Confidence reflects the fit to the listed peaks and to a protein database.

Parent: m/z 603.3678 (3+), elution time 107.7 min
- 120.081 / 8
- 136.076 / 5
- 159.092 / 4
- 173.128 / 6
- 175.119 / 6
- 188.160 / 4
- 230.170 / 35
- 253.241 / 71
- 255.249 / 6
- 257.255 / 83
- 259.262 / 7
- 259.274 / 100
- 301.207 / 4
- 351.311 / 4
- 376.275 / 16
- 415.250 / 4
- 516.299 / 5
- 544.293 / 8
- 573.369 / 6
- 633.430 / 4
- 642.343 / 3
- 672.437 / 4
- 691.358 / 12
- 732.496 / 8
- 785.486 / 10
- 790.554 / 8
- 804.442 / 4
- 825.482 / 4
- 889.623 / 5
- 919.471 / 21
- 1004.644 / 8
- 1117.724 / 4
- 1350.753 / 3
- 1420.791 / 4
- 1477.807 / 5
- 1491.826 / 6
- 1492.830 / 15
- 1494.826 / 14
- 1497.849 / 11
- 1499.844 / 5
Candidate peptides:
- (tmt)-ANEFIDVGK(tmt)K(tmt), 99%
Theoretical neutral mass: 1807.0812 Da
Precursor mass error: +0.2 ppm
Cleavages seen: 8 of 9
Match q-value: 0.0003
Protein match: Eukaryotic translation initiation factor 3 subunit A (MGAL_10B047468, A0A8B6EYI6)
Location: 15-24
Neutral mass: 1807.082 Da
Residues the ladder does not order: G8-K9
Ions assigned: y(1) = 376.28 | y(3) = 790.55 | y(4) = 889.62 | y(5) = 1004.64 | y(6) = 1117.72 | b(1) = 301.21 | b(2) = 415.25 | b(3) = 544.29 | b(4) = 691.36 | b(5) = 804.44 | b(6) = 919.47 | a(3) = 516.30 | F immonium = 120.08 | tag ion = 230.17

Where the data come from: Species of origin: Mytilus galloprovincialis. Sample conditions: run type: fraction series; material: gills; mixed conditions: control, solvent control (acetone) and TDCPP 10 µg/L at 7 and 28 days; extract: high pH reversed-phase peptide fraction; fraction: fraction 5. Proteolytic enzyme: trypsin. Instrument for these spectra: LTQ Orbitrap Elite.